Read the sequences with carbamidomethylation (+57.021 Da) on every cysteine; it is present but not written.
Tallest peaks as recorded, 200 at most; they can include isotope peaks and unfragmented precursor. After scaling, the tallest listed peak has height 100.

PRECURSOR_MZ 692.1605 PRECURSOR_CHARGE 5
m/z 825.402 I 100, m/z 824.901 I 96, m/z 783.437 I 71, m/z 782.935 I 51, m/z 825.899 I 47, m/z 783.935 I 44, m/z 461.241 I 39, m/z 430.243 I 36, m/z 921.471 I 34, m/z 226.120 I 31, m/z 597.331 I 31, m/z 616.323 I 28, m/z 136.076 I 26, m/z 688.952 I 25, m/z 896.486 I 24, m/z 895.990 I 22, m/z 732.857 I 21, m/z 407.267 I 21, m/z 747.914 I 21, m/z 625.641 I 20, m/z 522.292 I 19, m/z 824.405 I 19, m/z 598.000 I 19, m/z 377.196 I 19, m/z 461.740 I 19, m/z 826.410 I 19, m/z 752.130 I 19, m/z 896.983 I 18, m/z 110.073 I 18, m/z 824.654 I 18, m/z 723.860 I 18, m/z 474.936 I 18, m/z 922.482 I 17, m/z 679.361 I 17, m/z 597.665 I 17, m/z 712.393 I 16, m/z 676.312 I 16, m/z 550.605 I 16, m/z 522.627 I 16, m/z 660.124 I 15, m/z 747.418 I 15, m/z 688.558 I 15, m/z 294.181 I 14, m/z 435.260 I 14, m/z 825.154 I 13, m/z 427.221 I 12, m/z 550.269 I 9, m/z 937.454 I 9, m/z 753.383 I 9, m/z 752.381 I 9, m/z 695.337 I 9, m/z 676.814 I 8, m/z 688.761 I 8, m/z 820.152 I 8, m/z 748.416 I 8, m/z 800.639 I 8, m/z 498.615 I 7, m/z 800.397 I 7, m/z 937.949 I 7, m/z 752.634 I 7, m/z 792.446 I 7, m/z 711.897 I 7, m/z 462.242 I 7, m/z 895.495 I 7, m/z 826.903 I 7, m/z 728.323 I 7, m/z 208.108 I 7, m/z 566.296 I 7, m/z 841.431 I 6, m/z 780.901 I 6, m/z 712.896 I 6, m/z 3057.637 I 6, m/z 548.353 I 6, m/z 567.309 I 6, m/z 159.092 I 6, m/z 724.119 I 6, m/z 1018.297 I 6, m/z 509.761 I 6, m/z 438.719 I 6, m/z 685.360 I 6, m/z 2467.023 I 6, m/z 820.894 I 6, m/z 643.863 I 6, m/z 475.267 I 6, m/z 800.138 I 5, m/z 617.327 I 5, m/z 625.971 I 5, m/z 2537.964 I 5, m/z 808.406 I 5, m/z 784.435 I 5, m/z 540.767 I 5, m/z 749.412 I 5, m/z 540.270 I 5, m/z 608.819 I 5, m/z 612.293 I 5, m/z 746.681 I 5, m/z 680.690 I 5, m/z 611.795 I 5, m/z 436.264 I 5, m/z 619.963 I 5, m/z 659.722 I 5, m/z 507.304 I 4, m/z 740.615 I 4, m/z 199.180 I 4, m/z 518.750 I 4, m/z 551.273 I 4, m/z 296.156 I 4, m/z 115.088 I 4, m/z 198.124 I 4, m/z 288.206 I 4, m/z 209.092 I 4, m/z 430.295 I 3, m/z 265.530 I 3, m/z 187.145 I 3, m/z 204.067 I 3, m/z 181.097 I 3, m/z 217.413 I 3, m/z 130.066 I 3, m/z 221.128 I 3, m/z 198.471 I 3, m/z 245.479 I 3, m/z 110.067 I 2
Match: QPLLLLDRPEGAHAAPQPSLEWDPAHWPTGR as its M+1 isotope
Reliability: high
Other candidates: n/a
Chemical formula: C157H235N45O44 | Calculated mass: 3454.7535 Da | Share of listed intensity explained: 62% | Bond coverage: 11 of 30 | From protein: Dapper homolog 2 (DACT2, Q5SW24) | Position in protein: 513-543 | Protein's organism: Homo sapiens | Neutral mass: 3455.766 Da (M+1 peak) | Order not fixed by the main ion series: Q1-P2, L3-A15, P16-Q17, P18-S19, P24-A25, P28-R31
Peak identities: 825.402 = y14^2 iso1 | 824.901 = y14^2 | 783.437 = b15-NH3^2 | 782.935 = b15-H2O^2 | 825.899 = y14^2 iso2 | 783.935 = b15-NH3^2 iso1 | 461.241 = y8^2 | 430.243 = y4 | 921.471 = y8 | 226.120 = b2 | 616.323 = y5 | 896.486 = b17-NH3^2 iso1 | 895.990 = b17-NH3^2 | 732.857 = y12^2 | 747.914 = b14-NH3^2 | 377.196 = y6^2 | 461.740 = y8^2 iso1 | 896.983 = b17-NH3^2 iso2 | 110.073 = H immonium | 922.482 = y8 iso1 | 712.393 = b13-NH3^2 | 676.312 = y11^2 | 550.605 = y14^3 iso1 | 747.418 = b14-H2O^2 | 688.558 = parent-NH3^5 | 435.260 = b4-NH3 | 427.221 = internal PSLE | 550.269 = y14^3 | 937.454 = y16^2 | 753.383 = y6 | 676.814 = y11^2 iso1 | 688.761 = parent-NH3^5 iso1 | 748.416 = b14-NH3^2 iso1 | 937.949 = y16^2 iso1 | 711.897 = b13-H2O^2 | 462.242 = y8^2 iso2 | 895.495 = b17-H2O^2 | 728.323 = internal PSLEWD | 208.108 = b2-H2O | 712.896 = b13-NH3^2 iso1 | 548.353 = b5-NH3 | 159.092 = W immonium | 643.863 = b12-NH3^2 | 617.327 = y5 iso1 | 784.435 = b15-NH3^2 iso2 | 612.293 = y10^2 iso1 | 611.795 = y10^2 | 436.264 = b4-NH3 iso1 | 518.750 = y9^2 | 198.124 = a2 | 209.092 = b2-NH3

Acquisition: The origin of the sample is Homo sapiens. Digestion: trypsin. The technique used to fragment the peptides was HCD.